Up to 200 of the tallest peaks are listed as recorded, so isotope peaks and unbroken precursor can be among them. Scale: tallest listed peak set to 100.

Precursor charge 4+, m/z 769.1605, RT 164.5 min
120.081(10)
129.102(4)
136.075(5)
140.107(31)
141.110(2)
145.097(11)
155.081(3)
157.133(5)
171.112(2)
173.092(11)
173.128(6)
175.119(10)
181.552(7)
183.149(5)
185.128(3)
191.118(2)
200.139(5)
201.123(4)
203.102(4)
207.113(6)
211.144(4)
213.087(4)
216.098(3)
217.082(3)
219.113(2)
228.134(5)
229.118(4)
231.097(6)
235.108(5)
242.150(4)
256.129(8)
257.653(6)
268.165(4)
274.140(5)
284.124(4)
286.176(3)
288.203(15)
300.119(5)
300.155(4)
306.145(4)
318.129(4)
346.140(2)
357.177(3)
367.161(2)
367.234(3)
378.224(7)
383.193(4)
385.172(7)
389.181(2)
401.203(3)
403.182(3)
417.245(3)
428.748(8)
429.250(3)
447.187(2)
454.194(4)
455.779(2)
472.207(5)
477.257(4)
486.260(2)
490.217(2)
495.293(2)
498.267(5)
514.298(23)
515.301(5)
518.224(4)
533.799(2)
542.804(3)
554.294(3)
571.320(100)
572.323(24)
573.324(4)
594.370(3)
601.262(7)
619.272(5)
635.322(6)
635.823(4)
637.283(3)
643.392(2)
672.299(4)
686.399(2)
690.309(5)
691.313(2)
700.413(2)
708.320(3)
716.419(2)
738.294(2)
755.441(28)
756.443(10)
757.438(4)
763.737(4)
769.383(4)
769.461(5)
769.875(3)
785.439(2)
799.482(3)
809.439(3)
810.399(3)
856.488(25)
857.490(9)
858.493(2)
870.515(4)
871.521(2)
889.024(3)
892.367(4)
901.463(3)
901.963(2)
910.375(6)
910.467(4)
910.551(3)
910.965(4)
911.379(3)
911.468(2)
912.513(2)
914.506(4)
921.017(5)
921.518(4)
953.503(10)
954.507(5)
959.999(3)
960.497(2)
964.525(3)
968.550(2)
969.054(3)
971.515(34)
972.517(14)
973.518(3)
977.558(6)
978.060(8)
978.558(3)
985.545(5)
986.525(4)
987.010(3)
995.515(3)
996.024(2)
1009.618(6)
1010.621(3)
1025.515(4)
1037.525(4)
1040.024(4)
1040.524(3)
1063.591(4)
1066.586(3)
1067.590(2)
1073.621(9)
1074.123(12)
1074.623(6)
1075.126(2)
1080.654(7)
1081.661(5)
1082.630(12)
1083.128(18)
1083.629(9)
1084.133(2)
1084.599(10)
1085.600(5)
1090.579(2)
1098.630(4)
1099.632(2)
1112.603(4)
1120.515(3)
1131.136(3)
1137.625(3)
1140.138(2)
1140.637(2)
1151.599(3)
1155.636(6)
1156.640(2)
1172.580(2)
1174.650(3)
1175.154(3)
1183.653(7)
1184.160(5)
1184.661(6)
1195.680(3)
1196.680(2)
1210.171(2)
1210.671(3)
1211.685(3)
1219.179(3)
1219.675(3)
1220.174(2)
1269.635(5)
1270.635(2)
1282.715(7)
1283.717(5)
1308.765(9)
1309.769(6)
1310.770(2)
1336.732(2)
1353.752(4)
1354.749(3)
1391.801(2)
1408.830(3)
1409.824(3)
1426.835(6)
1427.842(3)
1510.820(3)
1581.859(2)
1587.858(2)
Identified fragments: 175.12 (y1) | 288.20 (y2) | 417.25 (y3) | 514.30 (y4) | 257.65 (y4^2) | 571.32 (y5) | 755.44 (y6) | 378.22 (y6^2) | 856.49 (y7) | 428.75 (y7^2) | 971.52 (y8) | 486.26 (y8^2) | 1084.60 (y9) | 542.80 (y9^2) | 1155.64 (y10) | 921.02 (y16^2) | 977.56 (y17^2) | 1082.63 (y19^2) | 1140.14 (y20^2) | 1183.65 (y21^2) | 1219.18 (y22^2) | 173.09 (b2) | 274.14 (b3) | 403.18 (b4) | 490.22 (b5) | 637.28 (b6) | 708.32 (b7) | 910.38 (b9) | 1120.52 (b11) | 910.47 (b17^2) | 960.00 (b18^2) | 995.52 (b19^2) | 554.29 (y5-NH3) | 953.50 (y8-H2O) | 477.26 (y8-H2O^2) | 1066.59 (y9-H2O) | 533.80 (y9-H2O^2) | 1137.63 (y10-H2O) | 912.51 (y16-NH3^2) | 968.55 (y17-H2O^2) | 1073.62 (y19-H2O^2) | 1131.14 (y20-H2O^2) | 1174.65 (y21-H2O^2) | 1210.17 (y22-H2O^2) | 155.08 (b2-H2O) | 256.13 (b3-H2O) | 385.17 (b4-H2O) | 472.21 (b5-H2O) | 619.27 (b6-H2O) | 690.31 (b7-H2O) | 892.37 (b9-H2O) | 901.46 (b17-H2O^2) | 987.01 (b19-NH3^2) | 145.10 (a2) | 157.13 (internal AL-CO) | 171.11 (internal VA) | 183.15 (internal PI-CO) | 185.13 (internal AL) | 191.12 (internal FA-CO) | 201.12 (internal LD-CO) | 203.10 (internal TE-CO) | 207.11 (internal SF-CO) | 211.14 (internal PI) | 213.09 (internal DP) | 217.08 (internal ES) | 219.11 (internal FA) | 229.12 (internal LD) | 231.10 (internal TE) | 235.11 (internal SF) | 242.15 (internal K[Propionyl]G) | 268.17 (internal PVA) | 284.12 (internal GPE) | 286.18 (internal TK[Propionyl]) | 300.12 (internal SDP) | 300.16 (internal ALD) | 306.15 (internal SFA) | 318.13 (internal TES) | 367.23 (internal PVAV) | 383.19 (internal DTK[Propionyl]-H2O) | 401.20 (internal DTK[Propionyl]) | 643.39 (internal PILYR) | 120.08 (imm(F)) | 136.08 (imm(Y)) | 429.25 (y7^2 M+1) | 515.30 (y4 M+1) | 572.32 (y5 M+1) | 573.32 (y5 M+2) | 691.31 (b7-H2O M+1) | 756.44 (y6 M+1) | 857.49 (y7 M+1) | 858.49 (y7 M+2) | 901.96 (b17-H2O^2 M+1) | 910.97 (b17^2 M+1) | 911.47 (b17^2 M+2) | 921.52 (y16^2 M+1) | 954.51 (y8-H2O M+1) | 960.50 (b18^2 M+1) | 969.05 (y17-H2O^2 M+1) | 972.52 (y8 M+1) | 973.52 (y8 M+2) | 978.06 (y17^2 M+1) | 978.56 (y17^2 M+2) | 996.02 (b19^2 M+1) | 1067.59 (y9-H2O M+1) | 1074.12 (y19-H2O^2 M+1) | 1074.62 (y19-H2O^2 M+2) | 1075.13 (y19-H2O^2 M+3) | 1083.13 (y19^2 M+1) | 1083.63 (y19^2 M+2) | 1084.13 (y19^2 M+3) | 1085.60 (y9 M+1) | 1140.64 (y20^2 M+1) | 1156.64 (y10 M+1) | 1175.15 (y21-H2O^2 M+1) | 1184.16 (y21^2 M+1) | 1184.66 (y21^2 M+2) | 1210.67 (y22-H2O^2 M+1) | 1219.68 (y22^2 M+1) | 1220.17 (y22^2 M+2)
Leading candidate: TATESFASDPILYRPVAVALDTK[Propionyl]GPEIR
Confidence: 0.90
Mods: propionylation on K23
Molecular formula: C138H221N35O44
Calculated monoisotopic mass: 3072.6132 Da
Precursor mass error: -0.1 ppm
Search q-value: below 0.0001
Observed mass: 3072.613 Da

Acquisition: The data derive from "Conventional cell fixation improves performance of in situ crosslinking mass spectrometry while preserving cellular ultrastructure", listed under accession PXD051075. The study covers Escherichia coli and Homo sapiens. Recorded for this sample: strain: A549; material: cells; treatment: 4% formaldehyde fixation; dose: 1 mM labeling reagent; time: 30 min labeling; medium: Ham's F-12K with 10% FBS. The proteins had been digested by trypsin. The mass spectrometer used was Orbitrap Eclipse, with HCD as the fragmentation method.